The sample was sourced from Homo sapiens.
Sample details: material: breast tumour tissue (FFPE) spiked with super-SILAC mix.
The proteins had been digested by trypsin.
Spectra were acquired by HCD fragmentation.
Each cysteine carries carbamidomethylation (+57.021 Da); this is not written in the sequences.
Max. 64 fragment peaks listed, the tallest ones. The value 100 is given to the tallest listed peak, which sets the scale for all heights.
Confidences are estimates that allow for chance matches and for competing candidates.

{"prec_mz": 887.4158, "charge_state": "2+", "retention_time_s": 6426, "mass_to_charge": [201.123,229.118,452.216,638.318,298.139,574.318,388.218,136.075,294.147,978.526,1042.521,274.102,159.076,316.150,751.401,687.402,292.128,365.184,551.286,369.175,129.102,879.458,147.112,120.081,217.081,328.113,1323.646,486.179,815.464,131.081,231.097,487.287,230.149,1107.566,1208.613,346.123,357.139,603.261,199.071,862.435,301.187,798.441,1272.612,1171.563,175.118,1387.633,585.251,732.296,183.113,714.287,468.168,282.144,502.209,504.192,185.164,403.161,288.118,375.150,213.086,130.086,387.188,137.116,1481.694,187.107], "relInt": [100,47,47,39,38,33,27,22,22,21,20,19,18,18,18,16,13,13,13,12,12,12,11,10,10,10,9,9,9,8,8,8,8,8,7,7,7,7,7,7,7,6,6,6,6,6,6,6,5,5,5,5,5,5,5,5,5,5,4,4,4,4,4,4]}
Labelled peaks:
ion	m/z
y1	147.11
y2	294.15
y3	365.18
y4	452.22
y5	551.29
y6	638.32
y7	751.40
y8	879.46
y9	1042.52
y10	1171.56
y11	1272.61
y12	1387.63
b2	229.12
b3	316.15
b4	387.19
b5	502.21
b6	603.26
b7	732.30
y1-H2O	129.10
y1-NH3	130.09
y2-CH4SO	230.15
y3-CH4SO	301.19
y4-CH4SO	388.22
y5-CH4SO	487.29
y6-CH4SO	574.32
y7-CH4SO	687.40
y8-CH4SO	815.46
y8-NH3	862.44
y9-CH4SO	978.53
y10-CH4SO	1107.57
y11-CH4SO	1208.61
y12-CH4SO	1323.65
b3-H2O	298.14
b4-H2O	369.18
b6-H2O	585.25
b7-H2O	714.29
a2	201.12
int SA-CO	131.08
int SA	159.08
int SV	187.11
int DT-H2O	199.07
int TE-H2O	213.09
int DT	217.08
int TE	231.10
int SAD	274.10
int ADT	288.12
int YQ	292.13
int DTE-H2O	328.11
int DTE	346.12
int SADT	375.15
immonium Y	136.08
Plausible peptides:
1. DLSADTEYQISVSAM[Oxidation]K	firm, 99%
Modified residues: oxidation on M15
Monoisotopic mass: 1772.8138 Da
Mass error: +1.8 ppm
Bonds covered: 14 of 15
Source protein: Collagen alpha-1(XII) chain (COL12A1, Q99715)